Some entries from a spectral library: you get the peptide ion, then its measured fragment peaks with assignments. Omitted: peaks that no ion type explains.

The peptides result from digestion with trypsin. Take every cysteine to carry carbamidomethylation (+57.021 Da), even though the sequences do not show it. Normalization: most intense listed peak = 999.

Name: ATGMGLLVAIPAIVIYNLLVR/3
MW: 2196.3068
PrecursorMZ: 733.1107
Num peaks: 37
169.097 157 int(PA)
175.119 123 y1+
185.165 107 int(LV-CO)
212.103 72 b3-H2O+
213.160 61 int(LV)
274.187 129 y2+
278.113 38 int(YN)
282.181 194 int(AIP)
284.197 76 int(GLL)
341.216 25 int(NLL)
381.250 116 int(VAIP)
387.272 115 y3+
391.198 56 int(IYN)
494.336 56 int(PAIVI)
500.355 91 y4+
503.263 23 a6+
531.261 70 b6+
614.399 343 y5+
616.349 26 a7+
626.332 99 b7-H2O+
635.897 33 y11++
644.344 95 b7+
725.402 108 b8-H2O+
743.412 117 b8+
760.439 28 y6-NH3+
777.461 999 y6+
796.439 141 b9-H2O+
814.449 206 b9+
890.546 749 y7+
909.524 88 b10-H2O+
927.534 234 b10+
989.615 523 y8+
1095.624 156 b12+
1102.696 153 y9+
1173.735 82 y10+
1208.716 59 b13+
1270.789 385 y11+
Estimated confidence: 99%

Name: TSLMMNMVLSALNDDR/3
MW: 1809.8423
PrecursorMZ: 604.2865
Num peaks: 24
157.134 113 int(AL-CO)
159.077 37 int(SA)
161.093 93 a2+
175.119 268 y1+
185.129 49 int(AL)
189.087 146 b2+
246.090 61 int(MN)
284.161 149 b3-H2O+
290.146 401 y2+
377.131 107 int(MMN)
405.174 42 y3+
502.193 93 y4-NH3+
519.216 392 y4+
632.300 495 y5+
660.284 50 b6-H2O+
661.273 173 b6-NH3+
678.297 143 b6+
703.336 383 y6+
790.370 999 y7+
792.311 100 b7-NH3+
809.336 260 b7+
886.433 42 y8-NH3+
903.456 802 y8+
1002.531 101 y9+
Estimated confidence: 99%

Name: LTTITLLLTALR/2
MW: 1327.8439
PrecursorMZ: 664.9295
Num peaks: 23
175.120 179 y1+
187.145 569 a2+
197.129 227 b2-H2O+
215.139 340 b2+
271.174 25 y2-NH3+
288.203 33 y2+
298.177 596 b3-H2O+
316.186 119 b3+
328.224 39 int(ITL)
359.240 103 y3+
411.260 175 b4-H2O+
441.308 38 int(ITLL)
460.288 376 y4+
512.305 29 b5-H2O+
548.857 53 y10-H2O++
573.372 487 y5+
625.390 46 b6-H2O+
686.457 716 y6+
799.537 328 y7+
900.590 999 y8+
1013.669 211 y9+
1114.727 285 y10+
1215.768 46 y11+
Estimated confidence: 99%